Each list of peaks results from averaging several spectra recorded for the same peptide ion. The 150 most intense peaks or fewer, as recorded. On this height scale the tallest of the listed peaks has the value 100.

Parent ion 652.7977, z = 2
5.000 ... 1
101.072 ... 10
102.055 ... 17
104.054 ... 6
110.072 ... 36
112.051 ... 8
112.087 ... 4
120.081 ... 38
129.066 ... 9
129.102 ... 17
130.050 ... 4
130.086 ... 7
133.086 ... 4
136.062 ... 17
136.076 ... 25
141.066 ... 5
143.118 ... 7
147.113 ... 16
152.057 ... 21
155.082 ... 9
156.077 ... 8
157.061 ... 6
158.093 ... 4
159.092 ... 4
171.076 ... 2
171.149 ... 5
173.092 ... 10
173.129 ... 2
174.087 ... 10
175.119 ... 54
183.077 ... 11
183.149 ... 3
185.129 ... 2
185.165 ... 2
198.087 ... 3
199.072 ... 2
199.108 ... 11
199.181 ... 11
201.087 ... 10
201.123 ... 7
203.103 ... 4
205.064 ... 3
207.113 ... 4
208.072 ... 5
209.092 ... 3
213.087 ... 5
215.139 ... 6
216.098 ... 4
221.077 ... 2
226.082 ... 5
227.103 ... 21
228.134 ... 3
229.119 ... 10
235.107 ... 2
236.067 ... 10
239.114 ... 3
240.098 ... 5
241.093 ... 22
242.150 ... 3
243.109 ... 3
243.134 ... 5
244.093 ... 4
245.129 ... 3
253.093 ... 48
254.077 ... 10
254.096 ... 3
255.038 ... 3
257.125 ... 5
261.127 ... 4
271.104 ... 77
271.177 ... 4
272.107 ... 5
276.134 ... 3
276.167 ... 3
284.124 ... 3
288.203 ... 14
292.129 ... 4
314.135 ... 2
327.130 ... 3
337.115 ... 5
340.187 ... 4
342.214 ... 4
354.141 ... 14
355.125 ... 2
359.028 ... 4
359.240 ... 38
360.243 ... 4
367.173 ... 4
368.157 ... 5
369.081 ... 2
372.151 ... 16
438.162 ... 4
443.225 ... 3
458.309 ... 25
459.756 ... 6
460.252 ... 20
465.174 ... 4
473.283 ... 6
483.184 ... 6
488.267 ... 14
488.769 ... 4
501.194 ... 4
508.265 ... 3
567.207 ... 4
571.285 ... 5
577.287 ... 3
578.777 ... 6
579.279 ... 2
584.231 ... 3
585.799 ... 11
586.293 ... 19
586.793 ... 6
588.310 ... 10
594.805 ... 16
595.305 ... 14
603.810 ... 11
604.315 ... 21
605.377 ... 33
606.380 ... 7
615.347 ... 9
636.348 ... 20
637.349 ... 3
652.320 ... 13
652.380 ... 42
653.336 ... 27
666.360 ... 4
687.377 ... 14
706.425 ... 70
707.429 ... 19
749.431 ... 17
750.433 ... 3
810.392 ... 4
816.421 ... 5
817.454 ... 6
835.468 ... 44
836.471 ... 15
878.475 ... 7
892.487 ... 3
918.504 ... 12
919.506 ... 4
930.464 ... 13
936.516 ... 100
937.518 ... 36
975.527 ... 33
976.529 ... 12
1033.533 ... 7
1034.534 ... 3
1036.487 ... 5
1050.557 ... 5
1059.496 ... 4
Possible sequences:
  SS(ph)NTETFVAIR | fair
  S(ph)SNTETFVAIR | speculative
From protein: Glucose-6-phosphate 1-dehydrogenase (zwf, P0AC53)
Protein's organism: Escherichia coli
Fragment matches for the leading candidate:
y8: 936.516
b3-H3PO4: 271.104
y6: 706.425
y1: 175.119
y7: 835.468
y3: 359.240
immonium F: 120.081
y8 M+1: 937.518
y5: 605.377
y4: 458.309
y8-NH3^2: 460.252
y6 M+1: 707.429
immonium E: 102.055
b4-H3PO4: 372.151
y7 M+1: 836.471
y2: 288.203
y8-H2O: 918.504
parent-H3PO4^2: 603.810
y5 M+1: 606.380
y9-NH3: 1033.533
b2-H3PO4: 157.061
y8-H2O^2: 459.756
y7-H2O: 817.454
y9: 1050.557
b3-H3PO4 M+1: 272.107
y8-H2O M+1: 919.506
int(NT): 216.098
y1-NH3: 158.093
y2-NH3: 271.177
y3-NH3: 342.214
b5-H3PO4: 501.194
immonium R-NH3: 112.087
y3 M+1: 360.243
int(NT-H2O): 198.087
b2: 255.038
y9-NH3 M+1: 1034.534
int(AI): 185.129
b3: 369.081

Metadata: The biological source of the sample is Escherichia coli. Fragmentation mode: HCD.